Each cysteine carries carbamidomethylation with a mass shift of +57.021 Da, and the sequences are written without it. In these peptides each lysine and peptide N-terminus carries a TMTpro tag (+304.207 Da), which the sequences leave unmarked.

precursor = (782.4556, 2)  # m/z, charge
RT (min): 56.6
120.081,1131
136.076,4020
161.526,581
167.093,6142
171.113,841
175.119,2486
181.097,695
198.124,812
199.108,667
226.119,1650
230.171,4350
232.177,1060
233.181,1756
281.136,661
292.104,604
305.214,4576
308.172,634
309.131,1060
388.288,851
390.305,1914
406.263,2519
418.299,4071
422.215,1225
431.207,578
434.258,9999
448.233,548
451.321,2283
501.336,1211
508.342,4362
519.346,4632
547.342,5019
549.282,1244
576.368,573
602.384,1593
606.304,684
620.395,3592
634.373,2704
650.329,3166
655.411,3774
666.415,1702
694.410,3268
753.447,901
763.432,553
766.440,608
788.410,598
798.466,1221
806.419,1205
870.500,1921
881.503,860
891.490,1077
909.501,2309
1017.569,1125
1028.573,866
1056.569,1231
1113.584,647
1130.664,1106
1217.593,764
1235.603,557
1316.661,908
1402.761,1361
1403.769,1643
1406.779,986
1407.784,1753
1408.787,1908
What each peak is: y1+ +K 451.321 | y2+ +G 508.342 | y3+ +F 655.411 | y5+ +SQ 870.500 | y6+ +F 1017.569 | y7+ +L 1130.664 | b1+ +E 434.258 | b2+ +L 547.342 | b3+ +F 694.410 | b5+ +SQ 909.501 | b6+ +F 1056.569 | b7+ +G 1113.584 | y4-NH3+ 766.440 | b4-H2O+ 763.432 | b5-H2O+ 891.490 | a1+ 406.263 | a2+ 519.346 | a3+ 666.415 | a5+ 881.503 | a6+ 1028.573 | Imm-F 120.081 | tag ion 305.214
Call: ELFSQFGK - confident
Mods: only the fixed ones | Calculated mass: 1562.8954 Da | Error: +0.8 ppm | Explained intensity: 46% | Backbone bonds with an ion: 6 of 7 | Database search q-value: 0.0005 | Protein match: Polyadenylate-binding protein 4 (PABPC4, Q13310) | Taxon: Homo sapiens

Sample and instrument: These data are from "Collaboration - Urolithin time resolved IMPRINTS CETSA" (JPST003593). This one is from Homo sapiens. Enzymatic digestion was performed using trypsin. Acquired on Q Exactive with HCD.